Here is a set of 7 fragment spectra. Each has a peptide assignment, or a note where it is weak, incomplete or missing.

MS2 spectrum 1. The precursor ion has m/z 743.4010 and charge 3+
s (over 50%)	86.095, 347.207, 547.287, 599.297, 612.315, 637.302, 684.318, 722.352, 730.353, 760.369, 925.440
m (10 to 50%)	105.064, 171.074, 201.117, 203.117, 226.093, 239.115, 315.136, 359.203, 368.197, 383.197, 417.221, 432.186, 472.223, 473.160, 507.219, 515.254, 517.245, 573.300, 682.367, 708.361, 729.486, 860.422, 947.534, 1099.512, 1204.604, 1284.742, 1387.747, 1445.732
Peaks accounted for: nothing assigned
ID: none found
Observed mass: 2227.181 Da

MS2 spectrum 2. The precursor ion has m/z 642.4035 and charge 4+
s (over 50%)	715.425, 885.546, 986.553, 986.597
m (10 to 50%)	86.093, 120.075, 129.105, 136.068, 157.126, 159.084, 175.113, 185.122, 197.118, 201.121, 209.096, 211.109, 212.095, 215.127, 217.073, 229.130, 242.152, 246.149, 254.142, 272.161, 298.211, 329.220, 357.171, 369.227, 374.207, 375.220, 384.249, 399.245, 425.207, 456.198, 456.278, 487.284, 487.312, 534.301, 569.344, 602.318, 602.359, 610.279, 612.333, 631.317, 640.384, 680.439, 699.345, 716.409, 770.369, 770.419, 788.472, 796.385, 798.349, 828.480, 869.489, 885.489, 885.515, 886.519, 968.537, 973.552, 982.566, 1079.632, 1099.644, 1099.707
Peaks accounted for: nothing assigned
ID: unidentified
Observed mass: 2565.585 Da

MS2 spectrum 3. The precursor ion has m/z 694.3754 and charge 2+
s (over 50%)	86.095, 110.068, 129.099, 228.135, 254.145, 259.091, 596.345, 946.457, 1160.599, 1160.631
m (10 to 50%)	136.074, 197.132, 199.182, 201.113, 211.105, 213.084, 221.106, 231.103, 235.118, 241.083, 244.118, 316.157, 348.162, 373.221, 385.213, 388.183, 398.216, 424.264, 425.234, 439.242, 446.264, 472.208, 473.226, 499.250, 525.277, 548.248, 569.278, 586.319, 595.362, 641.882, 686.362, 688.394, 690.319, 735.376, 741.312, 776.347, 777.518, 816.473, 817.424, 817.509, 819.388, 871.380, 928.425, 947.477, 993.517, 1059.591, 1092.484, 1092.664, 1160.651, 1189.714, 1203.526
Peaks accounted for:
446.264 → y4+
688.394 → y6+ +LE
817.424 → y7+ +E
946.457 → y8+ +E
1059.591 → y9+ +L
1160.599 → y10+ +T
228.135 → b2+ +VQ
129.099 → y1-H2O+
928.425 → y8-H2O+
211.105 → b2-NH3+
424.264 → b4-H2O+
425.234 → b4-NH3+
473.226 → internal TLEE
86.095 → imm L/I
ID: VQTLEELEELGK, probable
Theoretical neutral mass: 1386.7242 Da
Explained intensity: 27%
Observed mass: 1386.736 Da
Order not shown by the fragments: V1-Q2, L7-E8, E9-K12

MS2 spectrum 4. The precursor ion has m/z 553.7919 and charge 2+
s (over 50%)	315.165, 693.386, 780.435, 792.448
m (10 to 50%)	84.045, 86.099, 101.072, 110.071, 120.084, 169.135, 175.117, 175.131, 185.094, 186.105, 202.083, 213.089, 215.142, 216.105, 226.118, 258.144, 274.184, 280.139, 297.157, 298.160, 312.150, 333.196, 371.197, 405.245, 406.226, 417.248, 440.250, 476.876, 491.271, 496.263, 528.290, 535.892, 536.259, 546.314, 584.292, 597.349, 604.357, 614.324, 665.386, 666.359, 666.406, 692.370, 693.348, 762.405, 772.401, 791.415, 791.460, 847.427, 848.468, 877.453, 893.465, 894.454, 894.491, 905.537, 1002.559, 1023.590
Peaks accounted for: nothing assigned
ID: none found
Observed mass: 1105.569 Da

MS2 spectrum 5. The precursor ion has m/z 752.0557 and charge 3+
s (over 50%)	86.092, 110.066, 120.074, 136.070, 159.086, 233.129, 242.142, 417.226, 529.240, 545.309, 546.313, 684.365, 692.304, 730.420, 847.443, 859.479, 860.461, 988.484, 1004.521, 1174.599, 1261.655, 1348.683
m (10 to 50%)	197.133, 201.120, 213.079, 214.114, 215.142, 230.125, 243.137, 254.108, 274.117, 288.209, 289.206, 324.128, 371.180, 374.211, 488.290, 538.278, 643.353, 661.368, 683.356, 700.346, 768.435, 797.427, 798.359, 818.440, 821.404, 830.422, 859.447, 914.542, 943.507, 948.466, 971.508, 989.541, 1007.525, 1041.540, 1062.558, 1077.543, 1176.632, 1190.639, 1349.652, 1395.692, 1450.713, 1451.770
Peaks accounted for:
288.209 → y2+ +LR
488.290 → y4+ +AE
730.420 → y6+ +EL
859.447 → y7+ +E
988.484 → y8+ +E
1174.599 → y9+ +W
1261.655 → y10+ +S
1348.683 → y11+ +S
242.142 → b2+ +LQ
371.180 → b3+ +E
1395.692 → b12+
971.508 → y8-NH3+
1062.558 → b10-H2O+
ID: LQELLAHTSSWEEELAELR, probable
Theoretical neutral mass: 2253.1277 Da
Explained intensity: 24%
Observed mass: 2253.145 Da
Order not shown by the fragments: L1-Q2, L4-T8, E14-L15, A16-E17, L18-R19

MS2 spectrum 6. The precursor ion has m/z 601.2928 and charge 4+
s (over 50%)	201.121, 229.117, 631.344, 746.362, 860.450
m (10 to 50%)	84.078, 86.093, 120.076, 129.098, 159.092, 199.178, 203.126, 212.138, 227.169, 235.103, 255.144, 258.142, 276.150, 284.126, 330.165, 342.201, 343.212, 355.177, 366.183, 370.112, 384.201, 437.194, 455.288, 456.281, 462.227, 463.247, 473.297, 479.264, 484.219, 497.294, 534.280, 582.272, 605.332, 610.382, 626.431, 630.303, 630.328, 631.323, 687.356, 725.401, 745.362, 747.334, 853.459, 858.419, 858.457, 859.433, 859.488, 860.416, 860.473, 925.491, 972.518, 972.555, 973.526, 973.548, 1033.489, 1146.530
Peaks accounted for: nothing assigned
ID: no confident match
Observed mass: 2401.142 Da

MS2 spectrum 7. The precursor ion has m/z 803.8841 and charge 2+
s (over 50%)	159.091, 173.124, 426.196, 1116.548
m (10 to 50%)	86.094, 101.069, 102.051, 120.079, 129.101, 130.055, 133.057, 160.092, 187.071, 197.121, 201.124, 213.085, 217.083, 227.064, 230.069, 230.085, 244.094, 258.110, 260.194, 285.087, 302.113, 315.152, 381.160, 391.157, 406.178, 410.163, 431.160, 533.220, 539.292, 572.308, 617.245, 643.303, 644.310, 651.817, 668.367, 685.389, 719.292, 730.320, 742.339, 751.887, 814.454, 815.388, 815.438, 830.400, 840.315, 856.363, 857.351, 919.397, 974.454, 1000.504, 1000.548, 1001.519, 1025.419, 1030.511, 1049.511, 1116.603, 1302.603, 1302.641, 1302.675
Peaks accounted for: nothing assigned
ID: unassigned
Observed mass: 1605.754 Da

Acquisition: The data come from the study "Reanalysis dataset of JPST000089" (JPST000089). The sample comes from Homo sapiens. Fibroblast protein digest analysed without prefractionation on a 2 m monolithic silica C18 capillary column, TripleTOF 5600; searched with ProteinPilot, X!Tandem and Comet against UniProt/Swiss-Prot human, 1% FDR by target-decoy. Digestion of the proteins employed trypsin. Mass spectrometer used: TripleTOF 5600.